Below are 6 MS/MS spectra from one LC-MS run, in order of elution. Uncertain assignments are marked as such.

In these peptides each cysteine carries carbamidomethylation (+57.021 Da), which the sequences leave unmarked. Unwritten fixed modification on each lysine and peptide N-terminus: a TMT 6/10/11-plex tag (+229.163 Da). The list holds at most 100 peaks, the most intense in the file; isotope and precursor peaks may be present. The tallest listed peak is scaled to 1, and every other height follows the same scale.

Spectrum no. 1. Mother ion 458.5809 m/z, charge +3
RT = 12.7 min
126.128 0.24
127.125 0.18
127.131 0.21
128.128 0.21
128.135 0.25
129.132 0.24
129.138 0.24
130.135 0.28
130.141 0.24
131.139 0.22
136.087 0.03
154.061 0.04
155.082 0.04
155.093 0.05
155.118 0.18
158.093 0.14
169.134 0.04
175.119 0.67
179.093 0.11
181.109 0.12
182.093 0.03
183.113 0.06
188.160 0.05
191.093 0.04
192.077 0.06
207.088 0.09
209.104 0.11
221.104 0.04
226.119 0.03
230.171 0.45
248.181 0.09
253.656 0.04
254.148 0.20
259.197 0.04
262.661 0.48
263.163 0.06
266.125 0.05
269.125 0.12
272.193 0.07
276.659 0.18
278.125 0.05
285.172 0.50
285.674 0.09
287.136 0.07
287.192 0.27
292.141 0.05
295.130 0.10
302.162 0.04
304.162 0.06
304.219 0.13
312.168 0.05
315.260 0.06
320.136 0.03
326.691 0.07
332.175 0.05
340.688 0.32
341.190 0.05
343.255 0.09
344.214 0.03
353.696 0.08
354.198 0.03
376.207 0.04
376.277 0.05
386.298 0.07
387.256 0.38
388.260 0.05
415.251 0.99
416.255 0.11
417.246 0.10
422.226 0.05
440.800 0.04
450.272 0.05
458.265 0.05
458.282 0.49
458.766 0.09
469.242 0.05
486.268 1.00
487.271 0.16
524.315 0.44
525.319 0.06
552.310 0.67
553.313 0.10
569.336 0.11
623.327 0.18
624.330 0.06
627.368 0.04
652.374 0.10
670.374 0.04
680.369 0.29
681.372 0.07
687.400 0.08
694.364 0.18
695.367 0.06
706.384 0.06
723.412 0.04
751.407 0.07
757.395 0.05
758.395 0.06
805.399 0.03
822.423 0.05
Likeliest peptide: GQHQAHS[Dehydrated]LER - 90%
Peak assignments:
175.119: y1
304.162: y2
417.246: y3
486.268: y4
623.327: y5
312.168: y5^2
694.364: y6
822.423: y7
287.192: b1
415.251: b2
552.310: b3
276.659: b3^2
680.369: b4
340.688: b4^2
751.407: b5
376.207: b5^2
158.093: y1-NH3
287.136: y2-NH3
469.242: y4-NH3
805.399: y7-NH3
332.175: b4-NH3^2
259.197: a1
387.256: a2
524.315: a3
652.374: a4
723.412: a5
155.118: S[Dehydrated]L-CO internal
179.093: HS[Dehydrated]-CO internal
181.109: AH-CO internal
183.113: S[Dehydrated]L internal
207.088: HS[Dehydrated] internal
209.104: AH internal
266.125: QH internal
278.125: AHS[Dehydrated] internal
230.171: whole tag
126.128: reporter
127.125: reporter
127.131: reporter
128.128: reporter
128.135: reporter
129.132: reporter
129.138: reporter
130.135: reporter
130.141: reporter
131.139: reporter
341.190: b4^2+i
388.260: a2+i
416.255: b2+i
487.271: y4+i
525.319: a3+i
553.313: b3+i
624.330: y5+i
681.372: b4+i
695.367: y6+i

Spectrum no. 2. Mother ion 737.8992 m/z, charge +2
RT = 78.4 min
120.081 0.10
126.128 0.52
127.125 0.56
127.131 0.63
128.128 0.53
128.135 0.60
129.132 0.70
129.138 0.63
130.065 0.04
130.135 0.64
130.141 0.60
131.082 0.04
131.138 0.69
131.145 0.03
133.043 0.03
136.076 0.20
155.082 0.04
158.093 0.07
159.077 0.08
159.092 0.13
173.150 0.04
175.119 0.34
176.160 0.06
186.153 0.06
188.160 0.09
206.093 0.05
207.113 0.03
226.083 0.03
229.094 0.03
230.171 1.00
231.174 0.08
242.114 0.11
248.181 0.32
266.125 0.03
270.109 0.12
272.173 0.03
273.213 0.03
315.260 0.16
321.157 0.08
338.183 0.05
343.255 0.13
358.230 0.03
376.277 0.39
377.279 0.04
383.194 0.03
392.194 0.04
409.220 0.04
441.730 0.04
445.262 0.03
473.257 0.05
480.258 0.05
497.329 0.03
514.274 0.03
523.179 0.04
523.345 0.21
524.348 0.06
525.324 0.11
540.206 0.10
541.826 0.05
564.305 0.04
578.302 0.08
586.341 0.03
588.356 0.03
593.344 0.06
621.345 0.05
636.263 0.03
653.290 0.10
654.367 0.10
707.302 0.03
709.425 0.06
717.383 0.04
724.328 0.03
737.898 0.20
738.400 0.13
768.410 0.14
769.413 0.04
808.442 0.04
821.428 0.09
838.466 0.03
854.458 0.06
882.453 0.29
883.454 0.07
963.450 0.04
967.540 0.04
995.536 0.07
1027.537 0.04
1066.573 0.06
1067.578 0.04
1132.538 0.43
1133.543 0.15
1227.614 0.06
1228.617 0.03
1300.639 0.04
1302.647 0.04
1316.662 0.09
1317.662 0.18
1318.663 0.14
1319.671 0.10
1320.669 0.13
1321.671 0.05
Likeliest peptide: LE[Dehydrated]AENNLAAYR - 85%
Peak assignments:
175.119: y1
338.183: y2
409.220: y3
480.258: y4
593.344: y5
821.428: y7
1132.538: y10
343.255: b1
525.324: b3
654.367: b4
768.410: b5
882.453: b6
995.536: b7
1066.573: b8
158.093: y1-NH3
321.157: y2-NH3
392.194: y3-NH3
315.260: a1
497.329: a3
854.458: a6
967.540: a7
737.898: precursor^2
136.076: immonium Y
230.171: whole tag
126.128: reporter
127.125: reporter
127.131: reporter
128.128: reporter
128.135: reporter
129.132: reporter
129.138: reporter
130.135: reporter
130.141: reporter
131.138: reporter
131.145: reporter
231.174: whole tag+i
738.400: precursor^2+i
769.413: b5+i
883.454: b6+i
1067.578: b8+i
1133.543: y10+i

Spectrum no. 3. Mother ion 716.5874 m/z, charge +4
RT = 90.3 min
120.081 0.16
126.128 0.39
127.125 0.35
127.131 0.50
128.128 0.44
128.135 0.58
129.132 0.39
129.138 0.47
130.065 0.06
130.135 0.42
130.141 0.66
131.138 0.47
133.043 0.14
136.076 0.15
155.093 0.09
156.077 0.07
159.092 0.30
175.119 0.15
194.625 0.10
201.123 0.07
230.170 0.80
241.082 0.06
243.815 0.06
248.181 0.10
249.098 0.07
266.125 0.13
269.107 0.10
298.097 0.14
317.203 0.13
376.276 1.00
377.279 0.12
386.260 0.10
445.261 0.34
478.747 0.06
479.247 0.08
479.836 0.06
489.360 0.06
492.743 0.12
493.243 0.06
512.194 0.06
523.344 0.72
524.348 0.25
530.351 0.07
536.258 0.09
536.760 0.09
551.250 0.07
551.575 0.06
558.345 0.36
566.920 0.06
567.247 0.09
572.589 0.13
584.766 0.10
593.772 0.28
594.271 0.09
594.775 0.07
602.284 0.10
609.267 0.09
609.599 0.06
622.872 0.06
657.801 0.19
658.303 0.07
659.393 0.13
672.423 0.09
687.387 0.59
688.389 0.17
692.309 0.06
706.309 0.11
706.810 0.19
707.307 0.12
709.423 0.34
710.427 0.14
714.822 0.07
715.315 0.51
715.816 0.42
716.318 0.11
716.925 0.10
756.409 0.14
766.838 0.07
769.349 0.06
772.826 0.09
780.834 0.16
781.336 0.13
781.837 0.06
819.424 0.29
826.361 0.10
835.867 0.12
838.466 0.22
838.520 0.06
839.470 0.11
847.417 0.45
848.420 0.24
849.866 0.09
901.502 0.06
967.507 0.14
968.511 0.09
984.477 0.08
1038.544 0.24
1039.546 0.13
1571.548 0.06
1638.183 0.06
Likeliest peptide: SQLECHSDQN[Deamidated]MHQAEEWFK - 70%; or SQLECHSDQNMHQ[Deamidated]AEEWFK - 10%
Localization is not certain.
Peak assignments (best match):
376.276: y1
523.344: y2
709.423: y3
838.466: y4
967.507: y5
1038.544: y6
317.203: b1
445.261: b2
558.345: b3
687.387: b4
847.417: b5
984.477: b6
492.743: b6^2
536.258: b7^2
593.772: b8^2
657.801: b9^2
780.834: b11^2
609.267: b13^3
584.766: b8-H2O^2
706.309: b10-H2O^2
530.351: a3
659.393: a4
819.424: a5
266.125: HQ internal
269.107: MH internal
298.097: CH internal
512.194: QN[Deamidated]MH internal
120.081: immonium F
133.043: immonium C(cam)
159.092: immonium W
230.170: whole tag
126.128: reporter
127.125: reporter
127.131: reporter
128.128: reporter
128.135: reporter
129.132: reporter
129.138: reporter
130.135: reporter
130.141: reporter
131.138: reporter
377.279: y1+i
493.243: b6^2+i
524.348: y2+i
536.760: b7^2+i
594.271: b8^2+i
594.775: b8^2+2i
609.599: b13^3+i
658.303: b9^2+i
688.389: b4+i
710.427: y3+i
781.336: b11^2+i
781.837: b11^2+2i
839.470: y4+i
848.420: b5+i
968.511: y5+i
1039.546: y6+i

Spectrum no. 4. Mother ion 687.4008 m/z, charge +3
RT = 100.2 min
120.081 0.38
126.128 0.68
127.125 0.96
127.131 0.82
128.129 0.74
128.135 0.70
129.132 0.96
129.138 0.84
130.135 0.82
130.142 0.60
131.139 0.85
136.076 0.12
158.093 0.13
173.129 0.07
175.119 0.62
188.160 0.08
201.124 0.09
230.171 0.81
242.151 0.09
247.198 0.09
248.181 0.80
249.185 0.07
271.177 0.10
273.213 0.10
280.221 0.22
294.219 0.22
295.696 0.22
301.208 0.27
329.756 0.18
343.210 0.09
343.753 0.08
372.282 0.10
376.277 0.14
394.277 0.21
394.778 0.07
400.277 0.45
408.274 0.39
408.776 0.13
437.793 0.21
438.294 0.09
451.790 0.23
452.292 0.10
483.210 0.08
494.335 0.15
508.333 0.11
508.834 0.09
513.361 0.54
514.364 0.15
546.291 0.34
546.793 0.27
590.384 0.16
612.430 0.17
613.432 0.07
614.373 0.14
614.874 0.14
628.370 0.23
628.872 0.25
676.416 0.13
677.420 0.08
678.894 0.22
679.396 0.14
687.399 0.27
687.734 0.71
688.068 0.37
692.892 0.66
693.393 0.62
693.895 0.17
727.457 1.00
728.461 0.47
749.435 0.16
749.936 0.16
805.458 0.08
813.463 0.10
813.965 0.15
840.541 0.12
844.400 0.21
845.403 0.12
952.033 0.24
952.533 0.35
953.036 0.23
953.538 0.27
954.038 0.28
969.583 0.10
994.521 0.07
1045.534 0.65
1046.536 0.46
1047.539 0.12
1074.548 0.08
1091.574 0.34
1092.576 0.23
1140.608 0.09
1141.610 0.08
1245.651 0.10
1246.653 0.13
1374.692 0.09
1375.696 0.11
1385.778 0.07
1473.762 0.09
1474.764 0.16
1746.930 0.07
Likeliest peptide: KVESLE[Dehydrated]EEIQFLR - 45%; or KVESLEE[Dehydrated]EIQFLR - 45%
Localization is not certain.
Peak assignments (best match):
175.119: y1
676.416: y5
805.458: y6
1045.534: y8
1245.651: y10
1374.692: y11
1473.762: y12
294.219: b1^2
343.753: b2^2
408.274: b3^2
451.790: b4^2
508.333: b5^2
628.370: b7^2
692.892: b8^2
749.435: b9^2
813.463: b10^2
158.093: y1-NH3
271.177: y2-NH3
1140.608: y9-H2O
687.399: precursor^3
483.210: LE[Dehydrated]EE internal
120.081: immonium F
230.171: whole tag
126.128: reporter
127.125: reporter
127.131: reporter
128.129: reporter
128.135: reporter
129.132: reporter
129.138: reporter
130.135: reporter
130.142: reporter
131.139: reporter
408.776: b3^2+i
452.292: b4^2+i
508.834: b5^2+i
628.872: b7^2+i
677.420: y5+i
693.393: b8^2+i
693.895: b8^2+2i
749.936: b9^2+i
813.965: b10^2+i
1046.536: y8+i
1047.539: y8+2i
1141.610: y9-H2O+i
1246.653: y10+i
1375.696: y11+i
1474.764: y12+i

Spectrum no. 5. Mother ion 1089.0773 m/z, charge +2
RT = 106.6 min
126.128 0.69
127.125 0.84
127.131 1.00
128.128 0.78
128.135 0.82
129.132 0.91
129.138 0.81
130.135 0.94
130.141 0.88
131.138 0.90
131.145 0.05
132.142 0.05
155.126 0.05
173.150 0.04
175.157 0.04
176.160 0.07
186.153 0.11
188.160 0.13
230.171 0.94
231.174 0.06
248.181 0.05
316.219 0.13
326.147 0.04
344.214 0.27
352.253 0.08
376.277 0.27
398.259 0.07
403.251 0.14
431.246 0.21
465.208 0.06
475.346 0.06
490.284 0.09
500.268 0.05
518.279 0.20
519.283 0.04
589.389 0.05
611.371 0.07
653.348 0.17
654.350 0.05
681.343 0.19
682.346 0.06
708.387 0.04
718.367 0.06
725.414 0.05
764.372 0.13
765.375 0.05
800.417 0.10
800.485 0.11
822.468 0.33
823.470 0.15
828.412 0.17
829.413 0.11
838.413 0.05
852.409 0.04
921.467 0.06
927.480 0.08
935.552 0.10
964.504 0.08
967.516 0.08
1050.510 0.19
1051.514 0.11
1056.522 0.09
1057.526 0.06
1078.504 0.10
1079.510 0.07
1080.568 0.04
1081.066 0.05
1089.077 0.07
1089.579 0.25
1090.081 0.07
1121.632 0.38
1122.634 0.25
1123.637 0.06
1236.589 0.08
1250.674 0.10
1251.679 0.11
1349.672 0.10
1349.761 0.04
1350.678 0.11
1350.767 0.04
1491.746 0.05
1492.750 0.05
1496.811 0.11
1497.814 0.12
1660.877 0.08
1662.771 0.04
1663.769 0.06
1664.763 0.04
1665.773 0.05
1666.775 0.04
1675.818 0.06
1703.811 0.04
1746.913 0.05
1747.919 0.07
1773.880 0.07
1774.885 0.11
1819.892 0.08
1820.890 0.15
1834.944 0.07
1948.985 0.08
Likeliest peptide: unassigned

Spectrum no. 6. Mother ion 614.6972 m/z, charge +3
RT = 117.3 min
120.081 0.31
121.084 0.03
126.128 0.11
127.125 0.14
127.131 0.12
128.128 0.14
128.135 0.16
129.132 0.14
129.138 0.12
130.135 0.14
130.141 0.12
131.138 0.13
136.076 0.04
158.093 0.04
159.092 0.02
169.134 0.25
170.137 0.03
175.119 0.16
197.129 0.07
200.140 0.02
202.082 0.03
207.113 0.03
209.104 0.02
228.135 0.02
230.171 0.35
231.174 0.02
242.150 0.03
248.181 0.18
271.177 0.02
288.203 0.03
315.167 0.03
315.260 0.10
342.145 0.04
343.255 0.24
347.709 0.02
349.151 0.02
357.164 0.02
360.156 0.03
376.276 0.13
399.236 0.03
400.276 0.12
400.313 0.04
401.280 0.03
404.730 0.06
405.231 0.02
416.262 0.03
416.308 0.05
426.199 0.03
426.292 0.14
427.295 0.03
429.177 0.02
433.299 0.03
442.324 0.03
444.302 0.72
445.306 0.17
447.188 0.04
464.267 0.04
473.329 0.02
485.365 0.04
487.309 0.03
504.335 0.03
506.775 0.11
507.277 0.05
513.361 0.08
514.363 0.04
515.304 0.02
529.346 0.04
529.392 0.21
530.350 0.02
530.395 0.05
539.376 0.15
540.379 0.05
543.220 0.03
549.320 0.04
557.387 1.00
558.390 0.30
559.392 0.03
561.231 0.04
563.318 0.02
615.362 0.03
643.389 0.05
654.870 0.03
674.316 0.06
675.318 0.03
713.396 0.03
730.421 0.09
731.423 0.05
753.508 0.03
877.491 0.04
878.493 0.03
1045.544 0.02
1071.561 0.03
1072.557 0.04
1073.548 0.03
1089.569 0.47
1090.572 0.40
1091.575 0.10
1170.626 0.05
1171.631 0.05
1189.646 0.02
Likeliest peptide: not identified

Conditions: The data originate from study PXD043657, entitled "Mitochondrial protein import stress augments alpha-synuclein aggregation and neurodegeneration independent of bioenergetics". Sample from Mus musculus. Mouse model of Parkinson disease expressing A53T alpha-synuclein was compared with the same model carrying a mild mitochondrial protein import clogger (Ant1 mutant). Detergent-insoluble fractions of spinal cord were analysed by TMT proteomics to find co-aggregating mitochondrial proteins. Experimental condition: material: spinal cord, Triton X-100 insoluble fraction; extract: 0.5% Triton X-100 insoluble fraction. The digest was prepared with trypsin. Acquisition was done on Orbitrap Fusion Lumos.